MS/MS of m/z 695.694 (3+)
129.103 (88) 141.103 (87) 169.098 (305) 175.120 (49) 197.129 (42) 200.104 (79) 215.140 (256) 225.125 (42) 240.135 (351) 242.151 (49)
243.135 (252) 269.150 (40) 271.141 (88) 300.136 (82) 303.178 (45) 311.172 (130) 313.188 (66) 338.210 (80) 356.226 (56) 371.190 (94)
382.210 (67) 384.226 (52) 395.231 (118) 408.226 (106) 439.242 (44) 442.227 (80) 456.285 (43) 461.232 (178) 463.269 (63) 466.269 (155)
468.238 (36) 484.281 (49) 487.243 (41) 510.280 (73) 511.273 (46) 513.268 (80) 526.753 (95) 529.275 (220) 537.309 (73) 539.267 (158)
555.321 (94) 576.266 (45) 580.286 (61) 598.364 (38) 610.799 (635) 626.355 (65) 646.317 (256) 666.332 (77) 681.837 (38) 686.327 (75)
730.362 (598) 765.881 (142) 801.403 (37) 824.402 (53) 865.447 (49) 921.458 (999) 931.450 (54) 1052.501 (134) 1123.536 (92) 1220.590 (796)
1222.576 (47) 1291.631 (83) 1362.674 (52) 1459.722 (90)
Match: ELLGAAAPAAPAMPSAHPEGAR [high]
Modifications: none | Monoisotopic mass: 2084.0473 Da | Explained intensity: 85% | Cleavages seen: 15 of 21 | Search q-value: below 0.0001 | Protein: Multiphosphoryl transfer protein, putative (DVU_0981, Q72DE8) | Organism: Nitratidesulfovibrio vulgaris | Observed mass: 2084.060 Da
Identified fragments: int AP-CO at 141.10; int AP at 169.10; y1 at 175.12; int GAA at 200.10; a2 at 215.14; b2-H2O at 225.13; int AAP at 240.14; int LGA at 242.15; b2 at 243.14; int GAAA at 271.14; int PAM at 300.14; y3 at 303.18; int AAAP at 311.17; int LGAA at 313.19; b3-H2O at 338.21; b4-H2O at 395.23; int PAAPA at 408.23; a5 at 456.29; y9^2 at 461.23; b5-H2O at 466.27; b5 at 484.28; y10^2 at 526.75; y5 at 529.28; b6-H2O at 537.31; int PAAPAM at 539.27; b6 at 555.32; y12^2 at 610.80; b7 at 626.36; y13^2 at 646.32; y6 at 666.33; y14^2 at 681.84; y15^2 at 730.36; y16^2 at 765.88; y17^2 at 801.40; y8 at 824.40; y9 at 921.46; y10 at 1052.50; y11 at 1123.54; y12 at 1220.59; y13 at 1291.63; y14 at 1362.67; y15 at 1459.72

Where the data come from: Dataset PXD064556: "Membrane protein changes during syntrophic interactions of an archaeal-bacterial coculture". Species in the dataset: Nitratidesulfovibrio vulgaris str. Hildenborough and Methanococcus maripaludis S2. Experimental condition: material: whole cells; medium: CCMA medium, anaerobic, 37 °C; time: stationary phase. The digesting enzyme was trypsin. Precursors were fragmented using HCD; instrument: Orbitrap Exploris 480.